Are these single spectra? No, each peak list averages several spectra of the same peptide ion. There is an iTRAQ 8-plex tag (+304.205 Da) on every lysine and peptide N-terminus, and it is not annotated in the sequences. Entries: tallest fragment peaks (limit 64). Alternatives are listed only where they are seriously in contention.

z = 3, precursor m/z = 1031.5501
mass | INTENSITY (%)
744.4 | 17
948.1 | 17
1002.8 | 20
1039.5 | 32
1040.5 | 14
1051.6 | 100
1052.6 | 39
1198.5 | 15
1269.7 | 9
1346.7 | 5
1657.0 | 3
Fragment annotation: 744.4 (y6+); 1051.6 (y9+ +PPL); 1198.5 (y10+ +F); 1269.7 (y11+ +A); 948.1 (b16++); 1052.6 (y9+ isotope)
Assignment: ANTWLIPPTAAQSPAAFPPLPVEDER (0.60)

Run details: The biological source of the sample is Arabidopsis thaliana. The fragmentation method was CID. The fragment scans are low resolution (about ±0.5 m/z).